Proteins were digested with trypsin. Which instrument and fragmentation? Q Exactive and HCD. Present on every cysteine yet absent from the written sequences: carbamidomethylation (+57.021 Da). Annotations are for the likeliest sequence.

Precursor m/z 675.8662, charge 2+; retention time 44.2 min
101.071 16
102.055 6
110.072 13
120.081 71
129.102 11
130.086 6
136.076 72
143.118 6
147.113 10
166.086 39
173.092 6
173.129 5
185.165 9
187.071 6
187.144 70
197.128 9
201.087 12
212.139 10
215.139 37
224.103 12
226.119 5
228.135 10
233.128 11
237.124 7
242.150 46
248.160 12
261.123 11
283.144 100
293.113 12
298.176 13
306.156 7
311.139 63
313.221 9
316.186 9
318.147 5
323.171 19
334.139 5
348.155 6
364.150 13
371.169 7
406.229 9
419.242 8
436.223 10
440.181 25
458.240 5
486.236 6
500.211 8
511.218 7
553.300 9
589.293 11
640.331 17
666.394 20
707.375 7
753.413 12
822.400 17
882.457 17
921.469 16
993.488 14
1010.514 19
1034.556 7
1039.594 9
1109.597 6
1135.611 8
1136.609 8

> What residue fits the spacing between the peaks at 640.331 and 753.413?
The gap comes to 113.082. The residue that fits is leucine or isoleucine (L/I), residue mass 113.084.

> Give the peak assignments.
{"147.113": "y1", "248.160": "y2", "406.229": "y4", "553.300": "y5", "640.331": "y6", "753.413": "y7", "882.457": "y8", "1010.514": "y9", "242.150": "b3", "129.102": "y1-H2O", "130.086": "y1-NH3", "993.488": "y9-NH3", "101.071": "a2", "102.055": "imm E", "120.081": "imm F"}

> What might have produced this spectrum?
{"AGLVQEISFGTTK": "99%"}

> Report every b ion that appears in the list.
b3.

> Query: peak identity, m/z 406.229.
The peak at m/z 406.229 belongs to y4, i.e. the last 4 residues (GTTK), charge 1+.

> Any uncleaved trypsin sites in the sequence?
The peptide contains none.